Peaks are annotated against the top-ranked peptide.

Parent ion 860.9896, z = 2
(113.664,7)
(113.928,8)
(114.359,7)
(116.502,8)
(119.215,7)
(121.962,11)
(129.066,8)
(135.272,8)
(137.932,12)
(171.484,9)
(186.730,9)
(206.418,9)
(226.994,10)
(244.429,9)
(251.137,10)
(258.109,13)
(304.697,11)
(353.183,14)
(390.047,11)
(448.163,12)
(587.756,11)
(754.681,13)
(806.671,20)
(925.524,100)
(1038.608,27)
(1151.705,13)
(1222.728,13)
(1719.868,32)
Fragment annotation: 925.52 y8 | 1038.61 y9 +I | 1151.71 y10 +L | 1222.73 y11 +A | 258.11 b2 +EQ | 353.18 b3-H2O
Rank 1: EQLQALIPYVLNPSK[+8.0142] (prob. 0.90)
Molecular formula: C73[13C]6H129N17[15N]2O23
Theoretical neutral mass: 1719.9651 Da
Mass error: -0.2 ppm
Protein: Atlastin-3 (ATL3, Q6DD88)
Protein positions: 291-305
Observed mass: 1719.965 Da
Residues whose order the peaks leave open: E1-Q2, L3-Q4, P8-K15

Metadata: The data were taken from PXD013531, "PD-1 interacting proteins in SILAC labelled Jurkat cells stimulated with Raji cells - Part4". Species: Homo sapiens. The sample: strain: Jurkat T cells with heavy-labelled Raji B cells; material: PD-1-OST affinity-purified complexes from cell lysate; extract: Strep-Tactin affinity purification. Proteolysis: trypsin. Data were collected on Orbitrap Fusion Lumos. The peak lists were processed by MaxQuant, which moves fragments of known charge to their 1+ m/z.